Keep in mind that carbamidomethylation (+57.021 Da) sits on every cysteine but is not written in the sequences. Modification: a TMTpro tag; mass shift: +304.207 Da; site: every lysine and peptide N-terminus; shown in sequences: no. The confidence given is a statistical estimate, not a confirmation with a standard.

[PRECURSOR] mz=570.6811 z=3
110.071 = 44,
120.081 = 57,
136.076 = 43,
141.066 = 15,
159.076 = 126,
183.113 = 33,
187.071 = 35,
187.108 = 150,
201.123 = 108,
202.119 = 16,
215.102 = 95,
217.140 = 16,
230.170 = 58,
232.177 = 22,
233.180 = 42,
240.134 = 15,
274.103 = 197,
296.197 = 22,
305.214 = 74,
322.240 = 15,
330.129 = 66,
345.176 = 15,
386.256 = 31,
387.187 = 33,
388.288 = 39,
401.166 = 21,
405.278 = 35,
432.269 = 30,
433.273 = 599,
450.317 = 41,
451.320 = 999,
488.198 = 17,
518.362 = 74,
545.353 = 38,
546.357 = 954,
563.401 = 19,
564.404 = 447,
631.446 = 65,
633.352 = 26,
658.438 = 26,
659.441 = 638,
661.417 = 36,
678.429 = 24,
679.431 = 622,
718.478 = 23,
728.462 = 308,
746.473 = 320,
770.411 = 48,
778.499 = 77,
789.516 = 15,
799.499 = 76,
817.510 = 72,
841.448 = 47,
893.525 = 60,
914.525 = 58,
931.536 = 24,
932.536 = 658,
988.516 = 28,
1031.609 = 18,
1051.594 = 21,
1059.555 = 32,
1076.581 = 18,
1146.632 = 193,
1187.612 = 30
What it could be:
1) QLLSADVDIK: 99%
Modifications: only the fixed ones; Monoisotopic mass: 1709.0220 Da; Intensity explained: 89%; Cleavages seen: 9 of 9; Residues whose order the peaks leave open: none
Identified fragments: 451.320 y1; 564.404 y2; 679.431 y3; 778.499 y4; 893.525 y5; 1051.594 y7; 433.273 b1; 546.357 b2; 659.441 b3; 746.473 b4; 817.510 b5; 932.536 b6; 1031.609 b7; 1146.632 b8; 661.417 y3-18; 728.462 b4-18; 799.499 b5-18; 914.525 b6-18; 405.278 a1; 518.362 a2; 631.446 a3; 718.478 a4; 789.516 a5; 141.066 int(SA-18); 159.076 int(SA); 183.113 int(LS-18); 187.071 int(AD); 187.108 int(DV-28); 201.123 int(LS); 215.102 int(DV); 274.103 int(SAD); 330.129 int(DVD); 387.187 int(LSAD); 401.166 int(ADVD); 305.214 whole tag

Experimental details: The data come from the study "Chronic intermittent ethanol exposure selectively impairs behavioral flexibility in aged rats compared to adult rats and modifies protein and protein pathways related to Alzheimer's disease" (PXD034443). Sample organism: Rattus norvegicus. Conditions of this sample: material: hippocampus; time: aged (70 weeks old at start); tmt mix: ethanol gavage and water gavage rats; fraction: 17. Proteins were proteolysed with trypsin. Which instrument? Q Exactive HF.